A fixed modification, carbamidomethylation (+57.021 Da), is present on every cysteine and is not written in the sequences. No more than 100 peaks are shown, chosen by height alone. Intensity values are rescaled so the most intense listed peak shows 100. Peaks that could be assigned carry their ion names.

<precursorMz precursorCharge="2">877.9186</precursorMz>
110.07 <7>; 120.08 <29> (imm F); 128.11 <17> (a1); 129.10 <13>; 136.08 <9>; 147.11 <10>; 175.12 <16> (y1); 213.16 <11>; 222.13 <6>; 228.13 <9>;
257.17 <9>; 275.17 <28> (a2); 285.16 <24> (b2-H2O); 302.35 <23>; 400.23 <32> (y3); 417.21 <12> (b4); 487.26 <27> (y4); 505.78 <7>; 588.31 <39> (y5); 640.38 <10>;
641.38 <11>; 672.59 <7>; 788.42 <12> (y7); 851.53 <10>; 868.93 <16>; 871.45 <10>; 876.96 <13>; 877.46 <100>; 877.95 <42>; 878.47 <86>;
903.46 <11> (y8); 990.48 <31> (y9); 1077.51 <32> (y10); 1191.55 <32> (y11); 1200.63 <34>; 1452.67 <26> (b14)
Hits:
- [Acetyl]-LFGGFNSSDTVTSPQR [0.99]
Mods: acetylation on the N-terminus
Calculated monoisotopic mass: 1753.8271 Da
Backbone bonds with an ion: 11 of 15
Organism: Homo sapiens
Measured neutral mass: 1753.823 Da
Order not fixed by the main ion series: L1-G4, T10-V11

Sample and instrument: Species sampled: Homo sapiens. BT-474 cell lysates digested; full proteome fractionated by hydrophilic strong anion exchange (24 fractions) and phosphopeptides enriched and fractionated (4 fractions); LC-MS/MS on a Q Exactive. Recorded for this sample: material: cultured breast cancer cells. Digestion was done with trypsin. Fragmented using HCD.